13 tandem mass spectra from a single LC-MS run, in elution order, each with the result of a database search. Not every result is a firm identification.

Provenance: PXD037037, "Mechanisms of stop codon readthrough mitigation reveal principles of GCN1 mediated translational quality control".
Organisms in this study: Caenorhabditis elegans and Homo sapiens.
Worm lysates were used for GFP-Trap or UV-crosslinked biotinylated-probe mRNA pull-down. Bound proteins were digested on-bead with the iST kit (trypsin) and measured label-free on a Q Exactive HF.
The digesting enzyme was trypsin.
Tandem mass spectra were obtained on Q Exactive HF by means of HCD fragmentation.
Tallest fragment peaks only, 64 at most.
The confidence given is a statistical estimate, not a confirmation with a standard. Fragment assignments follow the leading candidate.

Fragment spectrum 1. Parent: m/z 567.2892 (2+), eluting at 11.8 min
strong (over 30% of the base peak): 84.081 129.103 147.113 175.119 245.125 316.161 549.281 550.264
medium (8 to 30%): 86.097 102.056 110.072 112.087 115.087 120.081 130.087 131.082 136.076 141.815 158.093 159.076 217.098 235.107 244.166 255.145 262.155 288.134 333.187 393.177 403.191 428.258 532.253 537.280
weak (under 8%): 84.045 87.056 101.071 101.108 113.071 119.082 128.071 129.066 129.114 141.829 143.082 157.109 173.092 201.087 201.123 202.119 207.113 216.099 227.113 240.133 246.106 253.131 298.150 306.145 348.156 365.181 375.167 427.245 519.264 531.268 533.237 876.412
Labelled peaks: none made
Proposed peptide: no reliable match

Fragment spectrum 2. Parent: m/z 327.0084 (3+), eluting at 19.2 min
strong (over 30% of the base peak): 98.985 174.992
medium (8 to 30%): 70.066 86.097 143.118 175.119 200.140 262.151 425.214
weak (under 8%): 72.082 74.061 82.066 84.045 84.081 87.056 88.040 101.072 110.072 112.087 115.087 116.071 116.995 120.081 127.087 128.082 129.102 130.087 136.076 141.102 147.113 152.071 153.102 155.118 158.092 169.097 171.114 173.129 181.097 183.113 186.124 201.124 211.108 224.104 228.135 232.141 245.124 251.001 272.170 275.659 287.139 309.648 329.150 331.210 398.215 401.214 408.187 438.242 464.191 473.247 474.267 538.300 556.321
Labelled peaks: none made
Proposed peptide: no confident match

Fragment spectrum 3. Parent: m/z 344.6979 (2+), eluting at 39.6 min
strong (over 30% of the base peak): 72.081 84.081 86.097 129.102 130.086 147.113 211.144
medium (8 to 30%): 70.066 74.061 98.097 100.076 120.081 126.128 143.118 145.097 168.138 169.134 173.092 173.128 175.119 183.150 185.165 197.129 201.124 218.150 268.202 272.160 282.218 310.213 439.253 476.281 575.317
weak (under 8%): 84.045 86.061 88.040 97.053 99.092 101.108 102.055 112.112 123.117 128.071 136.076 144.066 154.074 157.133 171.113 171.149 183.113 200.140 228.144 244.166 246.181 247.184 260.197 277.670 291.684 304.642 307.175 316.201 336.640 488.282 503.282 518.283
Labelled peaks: none made
Proposed peptide: unknown

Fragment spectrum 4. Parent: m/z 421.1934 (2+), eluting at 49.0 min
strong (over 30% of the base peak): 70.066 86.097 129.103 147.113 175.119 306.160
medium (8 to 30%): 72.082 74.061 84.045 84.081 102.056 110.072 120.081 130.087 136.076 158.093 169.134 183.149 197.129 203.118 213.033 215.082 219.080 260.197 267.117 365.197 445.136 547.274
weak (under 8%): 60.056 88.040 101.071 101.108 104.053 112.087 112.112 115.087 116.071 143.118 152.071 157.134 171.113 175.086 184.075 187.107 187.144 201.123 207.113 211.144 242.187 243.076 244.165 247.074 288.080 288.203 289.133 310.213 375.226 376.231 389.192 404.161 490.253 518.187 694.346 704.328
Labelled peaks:
147.113,y1 +K
260.197,y2 +L
375.226,y3 +D
490.253,y4 +D
547.274,y5 +G
694.346,y6 +F
129.103,y1-18
130.087,y1-17
242.187,y2-18
518.187,b5-64
267.117,a2
389.192,prec-64(2+)
84.081,imm(K-17)
86.097,imm(L/I)
88.040,imm(D)
101.108,imm(K)
104.053,imm(M)
120.081,imm(F)
Proposed peptide: M[+15.9949]FGDDLK
Estimated probability: 0.98
Chemical formula: C36H56N8O13S
Share of listed intensity explained: 37%
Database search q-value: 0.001
Taxon: Caenorhabditis elegans

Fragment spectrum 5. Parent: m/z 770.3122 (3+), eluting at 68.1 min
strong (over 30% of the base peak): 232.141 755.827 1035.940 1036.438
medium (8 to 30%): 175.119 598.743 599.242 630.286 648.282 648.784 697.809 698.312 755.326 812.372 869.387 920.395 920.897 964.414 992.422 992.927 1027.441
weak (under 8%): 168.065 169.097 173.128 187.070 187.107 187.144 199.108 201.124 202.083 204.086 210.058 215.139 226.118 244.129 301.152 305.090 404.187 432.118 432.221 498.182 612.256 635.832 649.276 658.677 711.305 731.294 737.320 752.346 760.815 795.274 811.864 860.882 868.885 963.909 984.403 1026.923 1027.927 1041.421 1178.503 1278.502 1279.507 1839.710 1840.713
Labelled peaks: none made
Proposed peptide: no confident match

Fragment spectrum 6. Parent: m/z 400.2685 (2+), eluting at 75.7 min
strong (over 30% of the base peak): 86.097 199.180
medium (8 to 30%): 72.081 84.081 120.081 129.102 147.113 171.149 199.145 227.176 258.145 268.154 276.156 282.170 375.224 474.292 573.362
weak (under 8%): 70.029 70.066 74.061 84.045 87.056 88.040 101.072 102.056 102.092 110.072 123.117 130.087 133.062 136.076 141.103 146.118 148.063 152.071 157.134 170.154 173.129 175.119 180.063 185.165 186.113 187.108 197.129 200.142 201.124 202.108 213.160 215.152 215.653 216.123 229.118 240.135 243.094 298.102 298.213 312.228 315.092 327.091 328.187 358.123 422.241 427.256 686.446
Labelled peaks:
147.113,y1 +K
276.156,y2 +E
375.224,y3 +V
474.292,y4 +V
573.362,y5 +V
686.446,y6 +L
227.176,b2 +LL
129.102,y1-18
130.087,y1-17
258.145,y2-18
199.180,a2
171.149,int VV-28
185.165,int LV-28
199.145,int VV
201.124,int VE-28
213.160,int LV
229.118,int VE
298.213,int VVV
312.228,int LVV
328.187,int VVE
427.256,int VVVE
72.081,imm(V)
84.045,imm(E-18)
84.081,imm(K-17)
86.097,imm(L/I)
102.056,imm(E)
Proposed peptide: LLVVVEK
Estimated probability: 0.95
Chemical formula: C38H70N8O10
Share of listed intensity explained: 75%
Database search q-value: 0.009
Taxon: Caenorhabditis elegans

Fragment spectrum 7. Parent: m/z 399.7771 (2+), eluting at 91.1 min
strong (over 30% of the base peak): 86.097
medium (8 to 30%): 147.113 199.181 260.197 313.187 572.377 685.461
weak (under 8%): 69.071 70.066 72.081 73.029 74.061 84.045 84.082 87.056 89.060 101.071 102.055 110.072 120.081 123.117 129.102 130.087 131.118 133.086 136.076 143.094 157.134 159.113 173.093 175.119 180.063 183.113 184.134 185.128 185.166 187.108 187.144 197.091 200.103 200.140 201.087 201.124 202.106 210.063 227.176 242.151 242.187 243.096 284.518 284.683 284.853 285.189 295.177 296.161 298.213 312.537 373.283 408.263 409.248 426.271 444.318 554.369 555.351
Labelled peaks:
147.113,y1 +K
260.197,y2 +L
373.283,y3 +L
444.318,y4 +A
572.377,y5 +Q
685.461,y6 +L
227.176,b2 +IL
426.271,b4 +QA
129.102,y1-18
130.087,y1-17
242.187,y2-18
555.351,y5-17
408.263,b4-18
409.248,b4-17
199.181,a2
157.134,int AL-28
185.128,int AL
200.103,int QA
242.151,int LQ
298.213,int ALL
313.187,int LQA
84.045,imm(Q-17)
84.082,imm(K-17)
86.097,imm(L/I)
101.071,imm(Q)
Proposed peptide: ILQALLK
Estimated probability: 0.95
Chemical formula: C38H71N9O9
Share of listed intensity explained: 72%
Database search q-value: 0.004

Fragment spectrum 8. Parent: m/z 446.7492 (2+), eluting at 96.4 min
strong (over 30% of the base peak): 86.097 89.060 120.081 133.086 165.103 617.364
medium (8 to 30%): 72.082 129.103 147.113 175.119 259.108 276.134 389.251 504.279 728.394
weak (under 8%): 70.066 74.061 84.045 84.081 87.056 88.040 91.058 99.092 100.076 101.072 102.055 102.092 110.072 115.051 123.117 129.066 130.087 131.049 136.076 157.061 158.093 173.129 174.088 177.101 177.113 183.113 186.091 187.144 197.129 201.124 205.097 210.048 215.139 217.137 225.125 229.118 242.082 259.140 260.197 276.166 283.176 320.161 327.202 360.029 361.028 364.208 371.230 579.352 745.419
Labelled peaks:
175.119,y1 +R
276.166,y2 +T
389.251,y3 +L
504.279,y4 +D
617.364,y5 +L
745.419,y6 +Q
276.134,b2 +FQ
158.093,y1-17
259.140,y2-17
728.394,y6-17
364.208,y6-18(2+)
259.108,b2-17
187.144,int LT-28
197.129,int LT-18
201.124,int LD-28
215.139,int LT
229.118,int LD
74.061,imm(T)
84.045,imm(Q-17)
86.097,imm(L/I)
88.040,imm(D)
101.072,imm(Q)
120.081,imm(F)
Proposed peptide: FQLDLTR
Estimated probability: 0.95
Chemical formula: C40H65N11O12
Share of listed intensity explained: 54%
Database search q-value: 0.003
Taxon: Caenorhabditis elegans

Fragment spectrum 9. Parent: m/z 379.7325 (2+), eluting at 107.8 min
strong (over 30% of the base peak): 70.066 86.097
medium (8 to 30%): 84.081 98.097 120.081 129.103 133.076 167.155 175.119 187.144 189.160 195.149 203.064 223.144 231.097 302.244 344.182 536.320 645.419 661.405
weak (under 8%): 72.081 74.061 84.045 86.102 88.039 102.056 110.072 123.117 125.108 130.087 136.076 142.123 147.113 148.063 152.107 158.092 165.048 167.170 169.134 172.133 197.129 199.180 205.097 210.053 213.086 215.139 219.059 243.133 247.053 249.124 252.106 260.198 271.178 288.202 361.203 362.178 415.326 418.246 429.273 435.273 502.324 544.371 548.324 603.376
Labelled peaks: none made
Proposed peptide: no reliable match

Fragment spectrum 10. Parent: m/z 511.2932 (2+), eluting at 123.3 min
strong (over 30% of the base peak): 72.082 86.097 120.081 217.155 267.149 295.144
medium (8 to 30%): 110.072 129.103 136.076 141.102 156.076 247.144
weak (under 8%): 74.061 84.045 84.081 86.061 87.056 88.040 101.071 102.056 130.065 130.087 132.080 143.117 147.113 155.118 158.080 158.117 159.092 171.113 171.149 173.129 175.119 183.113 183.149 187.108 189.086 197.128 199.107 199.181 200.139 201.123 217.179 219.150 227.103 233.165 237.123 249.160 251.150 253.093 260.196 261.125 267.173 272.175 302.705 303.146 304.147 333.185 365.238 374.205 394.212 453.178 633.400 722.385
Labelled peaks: none made
Proposed peptide: no confident match

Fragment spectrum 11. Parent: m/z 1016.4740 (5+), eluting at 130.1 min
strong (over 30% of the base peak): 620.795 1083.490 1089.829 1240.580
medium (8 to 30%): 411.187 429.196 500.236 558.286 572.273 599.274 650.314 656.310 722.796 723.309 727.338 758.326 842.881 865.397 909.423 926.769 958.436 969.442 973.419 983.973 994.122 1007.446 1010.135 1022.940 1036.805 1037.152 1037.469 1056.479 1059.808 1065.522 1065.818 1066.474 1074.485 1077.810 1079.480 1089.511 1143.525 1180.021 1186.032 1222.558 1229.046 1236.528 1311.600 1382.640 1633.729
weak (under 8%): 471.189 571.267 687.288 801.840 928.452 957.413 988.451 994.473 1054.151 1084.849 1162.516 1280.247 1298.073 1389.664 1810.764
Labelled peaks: none made
Proposed peptide: no reliable match

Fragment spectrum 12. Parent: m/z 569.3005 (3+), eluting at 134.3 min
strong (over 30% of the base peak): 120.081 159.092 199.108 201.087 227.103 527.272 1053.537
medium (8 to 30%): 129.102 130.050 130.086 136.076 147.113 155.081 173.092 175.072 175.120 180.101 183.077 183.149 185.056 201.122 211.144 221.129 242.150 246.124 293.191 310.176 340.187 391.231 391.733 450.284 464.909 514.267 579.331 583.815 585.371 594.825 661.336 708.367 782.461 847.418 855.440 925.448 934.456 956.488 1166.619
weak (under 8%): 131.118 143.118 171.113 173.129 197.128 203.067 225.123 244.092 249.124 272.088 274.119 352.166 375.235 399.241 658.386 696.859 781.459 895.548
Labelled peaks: none made
Proposed peptide: unknown

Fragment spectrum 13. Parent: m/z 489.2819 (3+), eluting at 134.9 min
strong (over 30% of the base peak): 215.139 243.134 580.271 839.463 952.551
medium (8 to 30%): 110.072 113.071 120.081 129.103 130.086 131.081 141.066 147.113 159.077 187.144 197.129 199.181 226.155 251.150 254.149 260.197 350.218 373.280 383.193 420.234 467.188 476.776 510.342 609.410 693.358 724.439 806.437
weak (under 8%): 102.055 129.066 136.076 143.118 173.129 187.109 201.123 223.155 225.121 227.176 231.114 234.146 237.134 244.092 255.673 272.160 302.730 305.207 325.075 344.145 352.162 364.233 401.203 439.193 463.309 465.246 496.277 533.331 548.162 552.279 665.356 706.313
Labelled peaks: none made
Proposed peptide: no reliable match